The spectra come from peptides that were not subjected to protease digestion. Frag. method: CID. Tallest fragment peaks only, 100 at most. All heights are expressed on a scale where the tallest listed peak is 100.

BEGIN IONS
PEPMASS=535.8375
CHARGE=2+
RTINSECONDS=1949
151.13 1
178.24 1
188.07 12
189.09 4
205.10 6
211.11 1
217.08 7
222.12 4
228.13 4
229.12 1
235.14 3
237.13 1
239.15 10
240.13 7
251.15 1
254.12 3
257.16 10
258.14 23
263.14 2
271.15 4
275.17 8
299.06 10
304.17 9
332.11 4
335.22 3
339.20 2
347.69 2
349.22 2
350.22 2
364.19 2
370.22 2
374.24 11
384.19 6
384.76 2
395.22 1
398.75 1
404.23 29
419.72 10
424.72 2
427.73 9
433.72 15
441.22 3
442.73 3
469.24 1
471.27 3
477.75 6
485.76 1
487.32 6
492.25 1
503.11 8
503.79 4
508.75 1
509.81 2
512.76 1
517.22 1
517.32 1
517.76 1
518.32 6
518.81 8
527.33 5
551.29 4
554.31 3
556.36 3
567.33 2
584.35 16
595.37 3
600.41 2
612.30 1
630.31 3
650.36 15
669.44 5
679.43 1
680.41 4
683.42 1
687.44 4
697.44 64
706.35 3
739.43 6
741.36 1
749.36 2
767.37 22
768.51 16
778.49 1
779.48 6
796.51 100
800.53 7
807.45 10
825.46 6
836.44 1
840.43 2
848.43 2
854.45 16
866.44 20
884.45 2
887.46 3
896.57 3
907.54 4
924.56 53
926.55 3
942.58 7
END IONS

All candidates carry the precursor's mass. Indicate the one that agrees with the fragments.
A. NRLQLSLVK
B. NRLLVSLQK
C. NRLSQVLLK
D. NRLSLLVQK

The answer is D, NRLSLLVQK. b and y ions with a match: 4 for A, 8 for B, 6 for C and 14 for D.

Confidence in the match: near certain, 99%
Marked peaks:
| m/z | ion |
|---|---|
| 228.13 | internal-VQ |
| 254.12 | b2-NH3 |
| 257.16 | y2-H2O |
| 258.14 | y2-NH3 |
| 271.15 | b2 |
| 275.17 | y2 |
| 349.22 | b6(2+) |
| 374.24 | y3 |
| 398.75 | b7(2+) |
| 471.27 | b4 |
| 487.32 | y4 |
| 527.33 | parent-NH3(2+) |
| 556.36 | a5 |
| 567.33 | b5-NH3 |
| 584.35 | b5 |
| 600.41 | y5 |
| 669.44 | a6 |
| 679.43 | b6-H2O |
| 680.41 | b6-NH3 |
| 687.44 | y6 |
| 697.44 | b6 |
| 768.51 | a7 |
| 778.49 | b7-H2O |
| 779.48 | b7-NH3 |
| 796.51 | b7 |
| 800.53 | y7 |
| 896.57 | a8 |
| 907.54 | b8-NH3 |
| 924.56 | b8 |
Further peaks fit a co-eluting peptide: SEDGKIHVW, charge 2, m/z 535.77; its peaks: y1 205.10, b2 217.08, y2 304.17, b3 332.11, y3 441.22, b5 517.22, y4 554.31, b6 630.31, y6 739.43, b7 767.37, y7 854.45, b8 866.44